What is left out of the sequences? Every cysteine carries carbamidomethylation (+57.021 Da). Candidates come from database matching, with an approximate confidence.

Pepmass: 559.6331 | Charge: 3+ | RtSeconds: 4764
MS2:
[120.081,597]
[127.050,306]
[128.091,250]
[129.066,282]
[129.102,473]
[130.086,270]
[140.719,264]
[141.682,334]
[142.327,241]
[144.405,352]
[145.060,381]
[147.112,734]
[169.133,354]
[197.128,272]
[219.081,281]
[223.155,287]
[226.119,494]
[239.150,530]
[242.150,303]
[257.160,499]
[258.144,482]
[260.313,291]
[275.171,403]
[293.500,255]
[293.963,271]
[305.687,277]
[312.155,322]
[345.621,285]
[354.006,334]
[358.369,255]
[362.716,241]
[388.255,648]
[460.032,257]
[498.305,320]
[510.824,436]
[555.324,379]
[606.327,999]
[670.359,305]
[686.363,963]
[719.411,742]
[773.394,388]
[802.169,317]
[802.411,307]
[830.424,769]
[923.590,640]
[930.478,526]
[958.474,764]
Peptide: VRLEGMSGQLSMLQK [confident]
Modified residues: none; Intensity explained: 60%; Taxon: Sparus aurata; Neutral mass: 1675.877 Da; Stretches of unproven order: V1-E4, S11-M12
Annotated peaks: 120.081 is b2-17(2+), 127.050 is int. SG-18, 129.102 is y1-18, 130.086 is y1-17, 145.060 is int. SG, 147.112 is y1, 219.081 is int. MS, 239.150 is b2-17, 242.150 is int. QL, 257.160 is y2-18, 258.144 is y2-17, 275.171 is y2, 388.255 is y3, 498.305 is b4, 555.324 is b5, 606.327 is y5, 686.363 is b6, 719.411 is y6, 773.394 is b7, 830.424 is b8, 930.478 is a9, 958.474 is b9

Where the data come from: Sampled organism(s): Sparus aurata. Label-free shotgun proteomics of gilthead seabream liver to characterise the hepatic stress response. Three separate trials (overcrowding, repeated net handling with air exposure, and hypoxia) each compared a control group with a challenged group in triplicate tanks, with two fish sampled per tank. Liver proteins extracted in urea/thiourea/CHAPS, cleaned up, SP3 digestion with Trypsin/LysC; 500 ng peptides on nanoLC (50 cm C18 EASY-Spray) coupled to Q Exactive, positive-mode DDA top-10 HCD, label-free. Sample conditions: material: liver; trial: overcrowding; time: 54 days. The protease used was trypsin. Instrument | Q Exactive.